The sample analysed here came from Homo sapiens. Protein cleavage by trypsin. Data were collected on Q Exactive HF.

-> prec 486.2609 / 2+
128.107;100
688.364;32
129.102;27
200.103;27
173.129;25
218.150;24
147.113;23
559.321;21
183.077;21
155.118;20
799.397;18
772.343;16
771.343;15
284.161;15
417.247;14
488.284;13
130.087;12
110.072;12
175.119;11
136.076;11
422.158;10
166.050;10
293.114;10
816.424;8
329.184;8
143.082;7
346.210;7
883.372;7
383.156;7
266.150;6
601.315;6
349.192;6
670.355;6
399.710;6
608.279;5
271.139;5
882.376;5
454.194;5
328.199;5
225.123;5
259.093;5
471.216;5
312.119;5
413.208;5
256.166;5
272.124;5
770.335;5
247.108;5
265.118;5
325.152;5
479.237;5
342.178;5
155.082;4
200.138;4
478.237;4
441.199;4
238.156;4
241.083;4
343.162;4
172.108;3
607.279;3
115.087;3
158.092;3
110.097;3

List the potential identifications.
(ac)-LQEAAAQAK
Conf.: 85%

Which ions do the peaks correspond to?
internal-AA-CO 115.087
a1 128.107
y1-H2O 129.102
y1-NH3 130.087
internal-AA 143.082
y1 147.113
internal-AQ-CO 172.108
internal-AQ 200.103
y2-H2O 200.138
y2 218.150
a2 256.166
b2-H2O 266.150
internal-AAQ 271.139
internal-EAA 272.124
b2 284.161
y3-H2O 328.199
y3-NH3 329.184
internal-AAAQ 342.178
internal-EAAA 343.162
y3 346.210
y8-H2O(2+) 399.710
b3 413.208
y4 417.247
y5 488.284
y6 559.321
y7-H2O 670.355
y7 688.364
y8-NH3 799.397
y8 816.424

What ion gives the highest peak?
The peak at m/z 128.107 is the ion a1, which here means the first residue (L), charge 1+, minus CO.

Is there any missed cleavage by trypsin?
No, none.

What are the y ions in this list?
y1, y2, y3, y4, y5, y6, y7 and y8.

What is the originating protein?
Laminin subunit alpha-3 (LAMA3, Q16787), residues 2042 to 2050.